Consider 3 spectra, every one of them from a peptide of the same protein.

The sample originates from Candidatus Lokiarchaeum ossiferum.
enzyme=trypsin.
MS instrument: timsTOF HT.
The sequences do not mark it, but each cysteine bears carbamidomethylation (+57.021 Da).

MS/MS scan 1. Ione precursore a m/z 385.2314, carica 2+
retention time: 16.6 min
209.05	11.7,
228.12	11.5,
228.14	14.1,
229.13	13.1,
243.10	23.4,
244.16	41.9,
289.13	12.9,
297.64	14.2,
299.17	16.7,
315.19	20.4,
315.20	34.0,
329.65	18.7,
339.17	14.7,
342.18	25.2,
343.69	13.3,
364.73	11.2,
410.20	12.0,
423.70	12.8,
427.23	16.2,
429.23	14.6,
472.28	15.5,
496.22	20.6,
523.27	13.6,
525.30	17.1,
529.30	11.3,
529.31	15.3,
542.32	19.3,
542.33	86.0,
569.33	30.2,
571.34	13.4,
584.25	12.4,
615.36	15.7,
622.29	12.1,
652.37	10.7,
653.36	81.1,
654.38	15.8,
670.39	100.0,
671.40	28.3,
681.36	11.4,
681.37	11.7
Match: VQNIAPK [almost certain, 98%]
Peaks accounted for:
y_6 670.39
y_5 542.33
y_6-NH3 653.36
y_2 244.16
y_3 315.20
b_3 342.18
y_5-NH3 525.30
int. NIA 299.17
int. QNIA 427.23

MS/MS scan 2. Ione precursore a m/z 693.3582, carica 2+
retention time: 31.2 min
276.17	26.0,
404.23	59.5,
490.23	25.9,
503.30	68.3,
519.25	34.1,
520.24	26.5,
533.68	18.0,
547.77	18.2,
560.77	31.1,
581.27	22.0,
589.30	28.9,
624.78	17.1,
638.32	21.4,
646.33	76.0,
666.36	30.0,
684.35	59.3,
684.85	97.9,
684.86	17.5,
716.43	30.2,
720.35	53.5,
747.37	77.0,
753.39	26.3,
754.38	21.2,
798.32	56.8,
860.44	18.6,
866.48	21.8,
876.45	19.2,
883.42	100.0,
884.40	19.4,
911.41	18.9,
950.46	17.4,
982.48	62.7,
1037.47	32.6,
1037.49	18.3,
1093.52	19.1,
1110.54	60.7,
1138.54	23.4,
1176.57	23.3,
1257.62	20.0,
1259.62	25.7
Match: KFQVYSIGSDNK [almost certain, 98%]
Peaks accounted for:
y_8 883.42
prec-NH3++ 684.85
b_4 503.30
y_9 982.48
y_10 1110.54
b_3 404.23
prec-H2O++ 684.35
y_7 720.35
b_5 666.36
y_5 520.24
b_6 753.39
b_2 276.17
b_7 866.48
y_11 1257.62
y_10-NH3 1093.52

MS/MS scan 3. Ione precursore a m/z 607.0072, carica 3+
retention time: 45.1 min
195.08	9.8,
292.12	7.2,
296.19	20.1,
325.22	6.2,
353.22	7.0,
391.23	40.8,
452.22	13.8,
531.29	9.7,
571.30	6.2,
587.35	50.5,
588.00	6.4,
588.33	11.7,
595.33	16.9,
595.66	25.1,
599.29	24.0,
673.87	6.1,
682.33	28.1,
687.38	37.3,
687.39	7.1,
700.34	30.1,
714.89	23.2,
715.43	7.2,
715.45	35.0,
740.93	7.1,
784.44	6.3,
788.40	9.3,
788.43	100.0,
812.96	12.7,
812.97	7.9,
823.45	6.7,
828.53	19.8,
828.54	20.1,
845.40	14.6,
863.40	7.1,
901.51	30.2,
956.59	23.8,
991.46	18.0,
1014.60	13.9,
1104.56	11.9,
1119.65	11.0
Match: GHGSLFTYQIKPVPFK [almost certain, 99%]
Peaks accounted for:
y_5 587.35
y_3 391.23
y_6 715.45
b_7 700.34
b_7-H2O 682.33
b_6 599.29
y_8 956.59
b_13++ 714.89
y_7 828.53
b_9 991.46
b_8-H2O 845.40
b_5 452.22
y_14++ 812.96
b_10 1104.56
y_15+++ 13C 588.33
y_9 1119.65
b_2 195.08
y_12++ 740.93
b_8 863.40
y_15+++ 588.00
y_13++ 784.44
a_6 571.30
int. KPV 325.22
Probably co-isolated: VTLITGVQLDR, charge 2, m/z 607.86; its peaks: y_4 531.29, y_6 687.38, y_7 788.43, y_8 901.51, y_9 1014.60

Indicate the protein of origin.
CR-type domain-containing protein (NEF87_000991, A0ABY6HMQ9).

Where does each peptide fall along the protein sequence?
VQNIAPK (69-75), GHGSLFTYQIKPVPFK (219-234), KFQVYSIGSDNK (338-349).

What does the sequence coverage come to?
Residues covered: 35; residues in the protein: 356; coverage: 10%.